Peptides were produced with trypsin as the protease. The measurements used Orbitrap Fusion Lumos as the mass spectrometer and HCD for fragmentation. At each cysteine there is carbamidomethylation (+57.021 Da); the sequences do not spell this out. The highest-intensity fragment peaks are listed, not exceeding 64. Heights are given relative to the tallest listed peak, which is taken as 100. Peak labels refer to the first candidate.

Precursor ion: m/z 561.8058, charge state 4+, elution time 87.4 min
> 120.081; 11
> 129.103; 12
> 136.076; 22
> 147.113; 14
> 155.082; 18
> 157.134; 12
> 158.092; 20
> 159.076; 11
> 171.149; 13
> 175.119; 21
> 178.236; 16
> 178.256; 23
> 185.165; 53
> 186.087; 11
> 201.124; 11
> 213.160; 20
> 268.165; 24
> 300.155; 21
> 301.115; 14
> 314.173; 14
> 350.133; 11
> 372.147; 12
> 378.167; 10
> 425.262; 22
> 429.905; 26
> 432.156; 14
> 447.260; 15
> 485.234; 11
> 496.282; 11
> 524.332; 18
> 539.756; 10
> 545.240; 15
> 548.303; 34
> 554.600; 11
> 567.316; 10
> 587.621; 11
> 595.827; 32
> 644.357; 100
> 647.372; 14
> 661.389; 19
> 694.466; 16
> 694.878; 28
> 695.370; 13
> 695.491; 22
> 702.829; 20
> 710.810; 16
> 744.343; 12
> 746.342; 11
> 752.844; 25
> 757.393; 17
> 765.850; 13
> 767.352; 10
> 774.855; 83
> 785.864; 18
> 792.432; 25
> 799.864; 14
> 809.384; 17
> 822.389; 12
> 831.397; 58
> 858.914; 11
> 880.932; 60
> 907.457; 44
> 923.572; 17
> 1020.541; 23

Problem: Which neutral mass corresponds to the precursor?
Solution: The value is 2243.194 Da, the product of (m/z − 1.00728) and 4.

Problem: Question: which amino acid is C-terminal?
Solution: R, that is, arginine.

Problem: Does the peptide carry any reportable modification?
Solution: The answer is no.

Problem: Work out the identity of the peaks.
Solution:
y1-NH3 158.092
y1 175.119
a2 185.165
AGG internal 186.087
b2 213.160
PGL internal 268.165
IDA internal 300.155
DAGG internal 301.115
y3 425.262
y11³⁺ 429.905
y4 524.332
y9²⁺ 567.316
y10²⁺ 595.827
y11²⁺ 644.357
y5 661.389
y12²⁺ 694.878
b8 757.393
y6 792.432
y7 907.457
y8 1020.541

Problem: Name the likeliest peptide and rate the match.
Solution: VIDAGGMIVTPGLIDMHVHLR
Chance of being right: 99%

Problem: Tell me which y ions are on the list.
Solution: y1, y3, y4, y5, y6, y7, y8, y9, y10, y11 and y12.

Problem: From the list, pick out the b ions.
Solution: b2 and b8.